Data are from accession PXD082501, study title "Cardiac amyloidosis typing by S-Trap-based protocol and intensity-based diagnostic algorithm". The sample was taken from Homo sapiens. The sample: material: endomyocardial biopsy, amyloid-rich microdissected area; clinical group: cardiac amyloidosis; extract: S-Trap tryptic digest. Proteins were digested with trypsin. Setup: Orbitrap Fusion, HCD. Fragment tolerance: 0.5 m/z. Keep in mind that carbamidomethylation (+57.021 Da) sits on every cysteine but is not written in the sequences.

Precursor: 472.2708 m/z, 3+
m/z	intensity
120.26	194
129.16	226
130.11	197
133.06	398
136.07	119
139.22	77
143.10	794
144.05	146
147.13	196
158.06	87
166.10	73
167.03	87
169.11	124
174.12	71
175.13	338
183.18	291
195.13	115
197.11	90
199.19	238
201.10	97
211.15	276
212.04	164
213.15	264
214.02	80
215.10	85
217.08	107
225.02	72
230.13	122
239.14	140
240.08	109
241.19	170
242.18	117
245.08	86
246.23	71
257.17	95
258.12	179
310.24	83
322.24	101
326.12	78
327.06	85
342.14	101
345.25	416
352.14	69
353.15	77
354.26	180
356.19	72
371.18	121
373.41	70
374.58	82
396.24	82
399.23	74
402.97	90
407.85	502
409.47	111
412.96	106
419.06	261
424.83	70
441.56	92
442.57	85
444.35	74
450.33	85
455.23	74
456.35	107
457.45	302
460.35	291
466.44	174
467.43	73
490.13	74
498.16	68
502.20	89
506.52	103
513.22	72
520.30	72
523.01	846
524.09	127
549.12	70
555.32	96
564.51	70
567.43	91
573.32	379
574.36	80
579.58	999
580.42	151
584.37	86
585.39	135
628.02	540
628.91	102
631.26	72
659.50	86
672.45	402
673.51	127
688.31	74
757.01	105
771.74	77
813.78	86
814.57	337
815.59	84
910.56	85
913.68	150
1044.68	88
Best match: CPLMVK[+14.0157]VLDAVR
Estimated probability: 0.90
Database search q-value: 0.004
Residues whose order the peaks leave open: A10-V11
Matched peaks:
  133.06 a1
  175.13 y1
  230.13 a2
  257.17 y2-NH3
  258.12 b2
  345.25 y3
  353.15 b3-H2O
  371.18 b3
  407.85 y7(2+)
  457.45 y8(2+)
  460.35 y4
  466.44 parent-H2O(3+)
  502.20 b4
  523.01 y9(2+)
  555.32 y5-H2O
  573.32 y5
  574.36 y5 13C
  579.58 y10(2+)
  628.02 y11(2+)
  672.45 y6
  673.51 y6 13C
  814.57 y7
  815.59 y7 13C
  913.68 y8
  1044.68 y9